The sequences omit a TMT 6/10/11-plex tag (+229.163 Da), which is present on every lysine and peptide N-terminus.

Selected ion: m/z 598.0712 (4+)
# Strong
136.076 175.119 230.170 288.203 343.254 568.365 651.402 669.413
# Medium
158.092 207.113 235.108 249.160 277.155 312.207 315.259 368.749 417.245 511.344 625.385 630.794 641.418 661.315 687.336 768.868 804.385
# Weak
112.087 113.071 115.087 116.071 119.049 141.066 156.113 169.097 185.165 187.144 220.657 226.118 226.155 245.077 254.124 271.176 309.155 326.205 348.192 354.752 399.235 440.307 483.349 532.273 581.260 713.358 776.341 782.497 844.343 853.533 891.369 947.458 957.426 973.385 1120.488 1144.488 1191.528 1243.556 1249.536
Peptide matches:
1. LPAGTIAYLVNRDDEDELR - 99%
PTMs: only the fixed ones
Molecular formula: C101[13C]4H170N27[15N]O35
Theoretical neutral mass: 2388.2488 Da
Explained intensity: 84%
Bonds covered: 17 of 18
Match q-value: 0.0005
Observed mass: 2388.256 Da
Residues the ladder does not order: N11-R12
Peak identities: 343.254 b1 | 136.076 Imm-Y | 669.413 b5 | 288.203 y2 | 175.119 y1 | 230.170 cleaved tag | 651.402 b5-H2O | 568.365 b4 | 315.259 a1 | 417.245 y3 | 511.344 b3 | 207.113 int. AY-CO | 235.108 int. AY | 249.160 int. YL-CO | 641.418 a5 | 158.092 y1-NH3 | 768.868 y12++ | 687.336 y11++ | 661.315 y5 | 630.794 y10++ | 804.385 y13++ | 277.155 int. YL | 776.341 y6 | 271.176 y2-NH3 | 348.192 int. IAY | 891.369 y7 | 532.273 y4 | 483.349 a3 | 853.533 b7 | 782.497 b6 | 1144.488 y9-NH3 | 112.087 Imm-R-NH3 | 440.307 b2 | 169.097 int. PA | 581.260 y9++ | 245.077 int. DE | 399.235 y3-H2O | 1243.556 y10-NH3 | 226.118 int. PAG

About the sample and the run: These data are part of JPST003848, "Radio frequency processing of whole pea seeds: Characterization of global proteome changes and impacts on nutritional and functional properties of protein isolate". Organism of origin: Lathyrus oleraceus subsp. oleraceus. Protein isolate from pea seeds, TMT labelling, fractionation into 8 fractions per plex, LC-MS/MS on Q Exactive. Conditions of this sample: material: seed protein isolate. For digestion, trypsin was used. Acquired on Q Exactive with HCD.